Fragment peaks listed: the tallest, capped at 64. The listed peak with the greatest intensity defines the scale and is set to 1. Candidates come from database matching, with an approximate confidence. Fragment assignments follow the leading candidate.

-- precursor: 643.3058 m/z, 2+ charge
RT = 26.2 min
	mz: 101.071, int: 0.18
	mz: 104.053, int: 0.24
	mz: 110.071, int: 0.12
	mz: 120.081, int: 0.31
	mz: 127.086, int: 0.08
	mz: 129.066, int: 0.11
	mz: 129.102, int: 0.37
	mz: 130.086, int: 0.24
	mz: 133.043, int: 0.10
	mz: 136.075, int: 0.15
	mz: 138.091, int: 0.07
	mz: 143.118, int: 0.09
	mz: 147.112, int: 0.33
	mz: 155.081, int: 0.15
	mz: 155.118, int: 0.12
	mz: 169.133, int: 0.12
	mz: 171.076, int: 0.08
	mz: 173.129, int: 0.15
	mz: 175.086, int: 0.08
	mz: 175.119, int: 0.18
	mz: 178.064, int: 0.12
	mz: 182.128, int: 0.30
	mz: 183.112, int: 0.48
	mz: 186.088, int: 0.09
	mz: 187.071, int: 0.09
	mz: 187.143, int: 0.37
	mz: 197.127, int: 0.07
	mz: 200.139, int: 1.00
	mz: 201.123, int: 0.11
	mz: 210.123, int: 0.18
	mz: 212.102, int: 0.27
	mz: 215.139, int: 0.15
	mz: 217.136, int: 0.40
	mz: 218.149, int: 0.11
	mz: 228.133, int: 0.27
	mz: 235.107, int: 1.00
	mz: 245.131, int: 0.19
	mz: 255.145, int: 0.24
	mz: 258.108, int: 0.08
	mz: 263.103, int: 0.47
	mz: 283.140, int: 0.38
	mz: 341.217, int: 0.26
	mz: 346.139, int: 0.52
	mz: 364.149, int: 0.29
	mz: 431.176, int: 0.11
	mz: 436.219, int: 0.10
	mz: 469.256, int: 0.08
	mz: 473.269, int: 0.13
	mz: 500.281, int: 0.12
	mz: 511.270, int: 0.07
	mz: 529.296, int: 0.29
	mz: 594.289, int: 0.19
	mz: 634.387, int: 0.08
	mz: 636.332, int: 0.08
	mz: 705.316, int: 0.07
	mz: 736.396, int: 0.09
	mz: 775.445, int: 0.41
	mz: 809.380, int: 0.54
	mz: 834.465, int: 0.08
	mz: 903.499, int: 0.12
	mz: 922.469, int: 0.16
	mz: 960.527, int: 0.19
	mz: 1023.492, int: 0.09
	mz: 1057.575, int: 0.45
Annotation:
mz,ion
101.071,imm. Q
104.053,imm. M
120.081,imm. F
129.102,y1-H2O
130.086,y1-NH3
147.112,y1
200.139,y2-H2O
201.123,y2-NH3
218.149,y2
235.107,a2
263.103,b2
346.139,b3-H2O
364.149,b3
436.219,y4
594.289,y6
705.316,y7-NH3
809.380,y8
922.469,y9
Best hit: DFTISQGTSMAK (very strong)
Molecular formula: C54H88N14O20S
Calculated mass: 1284.6020 Da
Intensity explained: 44%
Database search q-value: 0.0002

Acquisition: Organism(s): Salmo salar. The proteins had been digested by trypsin. Fragmentation by HCD; spectra measured on Q Exactive.